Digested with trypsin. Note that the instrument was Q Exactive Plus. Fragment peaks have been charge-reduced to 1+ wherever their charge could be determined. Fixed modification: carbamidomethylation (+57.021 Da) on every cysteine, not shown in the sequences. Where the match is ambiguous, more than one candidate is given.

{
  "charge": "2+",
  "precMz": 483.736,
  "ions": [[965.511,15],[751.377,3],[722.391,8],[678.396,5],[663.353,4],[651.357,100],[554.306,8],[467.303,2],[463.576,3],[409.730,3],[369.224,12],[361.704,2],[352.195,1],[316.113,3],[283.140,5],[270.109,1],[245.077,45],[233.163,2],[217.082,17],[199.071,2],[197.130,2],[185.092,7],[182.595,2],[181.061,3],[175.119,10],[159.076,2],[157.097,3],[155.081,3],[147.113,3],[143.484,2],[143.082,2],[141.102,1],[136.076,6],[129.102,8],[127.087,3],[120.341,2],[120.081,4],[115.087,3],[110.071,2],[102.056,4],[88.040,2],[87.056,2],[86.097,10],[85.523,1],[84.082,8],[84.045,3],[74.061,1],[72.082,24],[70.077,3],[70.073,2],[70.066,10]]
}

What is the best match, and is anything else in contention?
DEAPGQPPR
Posterior probability: 0.99

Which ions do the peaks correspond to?
175.119: y1
369.224: y3
554.306: y5
651.357: y6
722.391: y7
361.704: y7++
245.077: b2
316.113: b3
352.195: y3-NH3
88.040: a1
217.082: a2
127.087: int. PG-CO
155.081: int. PG
283.140: int. PGQ
70.066: imm(P)
84.045: imm(E-H2O)
102.056: imm(E)

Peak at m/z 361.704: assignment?
m/z 361.704 is y7++: the last 7 residues (APGQPPR), charge 2+.